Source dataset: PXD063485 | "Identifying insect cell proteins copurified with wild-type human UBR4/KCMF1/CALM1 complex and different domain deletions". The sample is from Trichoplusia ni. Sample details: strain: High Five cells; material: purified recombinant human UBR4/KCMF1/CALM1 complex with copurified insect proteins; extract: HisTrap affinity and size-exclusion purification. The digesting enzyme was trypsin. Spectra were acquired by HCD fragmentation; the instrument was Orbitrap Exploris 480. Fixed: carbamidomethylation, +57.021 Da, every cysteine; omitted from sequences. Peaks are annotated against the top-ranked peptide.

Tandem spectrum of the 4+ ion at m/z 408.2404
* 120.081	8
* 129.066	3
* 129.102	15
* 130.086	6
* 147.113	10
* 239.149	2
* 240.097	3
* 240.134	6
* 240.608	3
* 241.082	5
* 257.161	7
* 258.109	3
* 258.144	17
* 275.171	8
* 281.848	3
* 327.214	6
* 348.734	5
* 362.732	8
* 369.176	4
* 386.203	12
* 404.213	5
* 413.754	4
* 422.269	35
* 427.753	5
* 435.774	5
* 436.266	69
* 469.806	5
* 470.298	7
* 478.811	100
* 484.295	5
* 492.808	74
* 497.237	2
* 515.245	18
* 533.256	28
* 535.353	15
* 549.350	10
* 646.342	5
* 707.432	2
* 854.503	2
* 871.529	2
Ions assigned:
120.08: imm. F
129.10: y1-H2O
130.09: y1-NH3
147.11: y1
240.10: int. EQ-H2O
257.16: y2-H2O
258.11: int. EQ
258.14: y2-NH3
275.17: y2
327.21: b5^2+
362.73: b6^2+
386.20: y3-H2O
404.21: y3
427.75: b7-NH3^2+
436.27: b7^2+
484.30: b8-NH3^2+
492.81: b8^2+
515.25: y4-H2O
533.26: y4
549.35: b9^2+
646.34: y5
707.43: b6-NH3
854.50: b7-NH3
871.53: b7
Best hit: QRIVRAFLIEEQK (very strong)
Precursor mass error: -2.3 ppm
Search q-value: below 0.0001
Source protein: Large ribosomal subunit protein eL34 (LOC113503678, A0A7E5WME8)
Location: 87-99
Taxon: Trichoplusia ni
Observed mass: 1628.932 Da